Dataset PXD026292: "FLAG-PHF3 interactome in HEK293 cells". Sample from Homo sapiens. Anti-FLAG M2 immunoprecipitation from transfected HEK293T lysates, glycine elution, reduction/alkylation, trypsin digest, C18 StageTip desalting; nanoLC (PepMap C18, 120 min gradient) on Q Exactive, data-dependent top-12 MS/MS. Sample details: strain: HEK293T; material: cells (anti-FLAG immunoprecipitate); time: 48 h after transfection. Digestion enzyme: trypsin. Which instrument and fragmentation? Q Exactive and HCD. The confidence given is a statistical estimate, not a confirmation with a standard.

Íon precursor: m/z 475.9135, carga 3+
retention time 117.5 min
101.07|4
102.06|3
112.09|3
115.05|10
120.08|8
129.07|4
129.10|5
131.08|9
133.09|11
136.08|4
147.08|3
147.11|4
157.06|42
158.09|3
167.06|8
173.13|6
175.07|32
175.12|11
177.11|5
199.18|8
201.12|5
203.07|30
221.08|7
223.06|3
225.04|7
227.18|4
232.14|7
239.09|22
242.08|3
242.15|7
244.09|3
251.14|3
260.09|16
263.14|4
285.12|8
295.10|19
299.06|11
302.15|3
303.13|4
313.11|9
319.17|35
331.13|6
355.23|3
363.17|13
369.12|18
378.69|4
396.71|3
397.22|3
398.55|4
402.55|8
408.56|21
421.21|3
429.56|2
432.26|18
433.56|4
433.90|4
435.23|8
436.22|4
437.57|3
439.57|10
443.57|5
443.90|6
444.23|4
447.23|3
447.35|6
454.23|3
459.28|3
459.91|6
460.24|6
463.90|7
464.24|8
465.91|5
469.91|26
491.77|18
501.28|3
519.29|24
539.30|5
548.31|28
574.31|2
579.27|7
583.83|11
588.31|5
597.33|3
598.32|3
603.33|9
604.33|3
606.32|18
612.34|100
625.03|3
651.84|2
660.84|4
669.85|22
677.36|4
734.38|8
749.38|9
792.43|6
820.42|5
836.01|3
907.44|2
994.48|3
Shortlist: no confident match
Observed mass: 1424.719 Da